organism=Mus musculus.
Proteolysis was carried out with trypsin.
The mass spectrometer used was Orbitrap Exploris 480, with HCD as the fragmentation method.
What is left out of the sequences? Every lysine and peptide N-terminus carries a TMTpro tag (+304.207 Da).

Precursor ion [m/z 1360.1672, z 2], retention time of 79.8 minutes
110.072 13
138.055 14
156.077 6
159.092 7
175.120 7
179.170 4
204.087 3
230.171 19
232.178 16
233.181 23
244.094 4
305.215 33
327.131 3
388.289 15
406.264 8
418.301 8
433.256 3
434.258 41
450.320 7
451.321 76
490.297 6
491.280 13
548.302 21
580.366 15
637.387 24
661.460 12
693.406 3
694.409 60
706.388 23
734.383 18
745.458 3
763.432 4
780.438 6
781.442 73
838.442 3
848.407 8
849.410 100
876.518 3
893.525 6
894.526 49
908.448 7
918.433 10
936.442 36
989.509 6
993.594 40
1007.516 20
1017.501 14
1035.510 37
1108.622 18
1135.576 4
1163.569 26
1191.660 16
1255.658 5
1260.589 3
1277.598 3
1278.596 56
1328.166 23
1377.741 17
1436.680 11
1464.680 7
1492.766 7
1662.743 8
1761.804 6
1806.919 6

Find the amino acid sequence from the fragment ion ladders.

From precursor m/z 1360.1672 and charge 2+, the neutral mass comes to 2718.320 Da.

The y series goes from the C-terminus, and its starting value is water plus a proton (19.018):
y1 451.321: +432.303 = K(+304.21)
y2 580.366: +129.045 = E
y3 637.387: +57.021 = G
y4 694.409: +57.022 = G
y5 781.442: +87.033 = S
y6 894.526: +113.084 = L/I
y7 993.594: +99.068 = V
y8 1108.622: +115.028 = D
y9 1255.658: +147.036 = M(+15.99)
How far from the last y ion to MH+? 1463.67 = an unread stretch

b series, read from the N-terminus, starting from a proton (1.007):
b1 434.258: +433.251 = E with the terminal +304.21
b2 491.280: +57.022 = G
b3 548.302: +57.022 = G
b4 734.383: +186.081 = W
b5 849.410: +115.027 = D
b6 936.442: +87.032 = S
b7 1035.510: +99.068 = V
b8 1163.569: +128.059 = Q
b9 1278.596: +115.027 = D
b10 1464.680: +186.084 = W

EGGWDSVQDWM[Oxidation]DVLSGGEK, calculated mass 2718.309 Da, is the peptide that was matched. The steps do not tell L from I, so the letters chosen there are not shown by the ladders.

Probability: 99%
Fragment ions: [(159.092, "imm. W"), (244.094, "internal-QD"), (305.215, "intact tag"), (406.264, "a1+"), (434.258, "b1+"), (451.321, "y1+"), (491.280, "b2+"), (548.302, "b3+"), (580.366, "y2+"), (637.387, "y3+"), (694.409, "y4+"), (706.388, "a4+"), (734.383, "b4+"), (763.432, "y5-H2O+"), (781.442, "y5+"), (849.410, "b5+"), (876.518, "y6-H2O+"), (894.526, "y6+"), (908.448, "a6+"), (918.433, "b6-H2O+"), (936.442, "b6+"), (993.594, "y7+"), (1007.516, "a7+"), (1017.501, "b7-H2O+"), (1035.510, "b7+"), (1108.622, "y8+"), (1135.576, "a8+"), (1163.569, "b8+"), (1191.660, "y9-CH4SO+"), (1255.658, "y9+"), (1260.589, "b9-H2O+"), (1278.596, "b9+"), (1328.166, "precursor-CH4SO++"), (1377.741, "y10-CH4SO+"), (1436.680, "a10+"), (1464.680, "b10+"), (1492.766, "y11-CH4SO+"), (1662.743, "b12-CH4SO+"), (1761.804, "b13-CH4SO+"), (1806.919, "y14-CH4SO+")]